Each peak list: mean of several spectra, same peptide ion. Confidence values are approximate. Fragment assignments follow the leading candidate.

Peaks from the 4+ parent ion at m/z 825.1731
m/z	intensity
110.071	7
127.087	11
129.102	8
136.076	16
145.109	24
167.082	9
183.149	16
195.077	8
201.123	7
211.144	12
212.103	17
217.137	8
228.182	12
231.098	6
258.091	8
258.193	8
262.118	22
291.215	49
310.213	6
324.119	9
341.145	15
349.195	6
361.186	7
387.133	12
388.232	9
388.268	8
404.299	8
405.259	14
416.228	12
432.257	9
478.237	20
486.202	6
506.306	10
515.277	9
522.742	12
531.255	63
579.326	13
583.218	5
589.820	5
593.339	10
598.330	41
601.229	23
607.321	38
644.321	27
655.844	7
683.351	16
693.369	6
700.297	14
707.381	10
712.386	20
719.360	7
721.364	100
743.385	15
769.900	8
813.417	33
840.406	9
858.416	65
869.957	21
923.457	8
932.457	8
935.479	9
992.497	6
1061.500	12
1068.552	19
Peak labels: y1 +K[iTRAQ4plex] at 291.215, y2 +N at 405.259, y3 +T at 506.306, y4 +S at 593.339, y5 +N at 707.381, y7 +SE at 923.457, y8 2+ +K[iTRAQ4plex] at 598.330, y9 2+ +D at 655.844, y10 2+ +I at 712.386, y11 2+ +D at 769.900, y12 2+ +S at 813.417, y13 2+ +I at 869.957, y14 2+ +M at 935.479, y15 2+ +N at 992.497, b1 +[iTRAQ4plex]-L at 258.193, b3 +PC[Carbamidomethyl] at 515.277, b4 +E at 644.321, b5 +V at 743.385, b6 +D at 858.416, b8 +PL at 1068.552, y2-NH3 at 388.232, y8-NH3 2+ at 589.820, b6-H2O at 840.406, int PLV at 310.213, int VFN at 361.186, int PC[Carbamidomethyl]E at 387.133, int PC[Carbamidomethyl]EV at 486.202, int PC[Carbamidomethyl]EVD at 601.229, tag ion at 145.109
Best candidate: [iTRAQ4plex]-LPC[Carbamidomethyl]EVDPLVFNMISDIDK[iTRAQ4plex]SENSTNK[iTRAQ4plex] - 0.99
PTMs: an iTRAQ 4-plex tag on the N-terminus, carbamidomethylation on C3, an iTRAQ 4-plex tag on K18 and an iTRAQ 4-plex tag on K25
Monoisotopic mass: 3296.6634 Da
Order not fixed by the main ion series: P2-C3, P7-L8, V9-F10, S19-E20

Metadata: Sample: Plasmodium falciparum. Peptide fragmentation: HCD.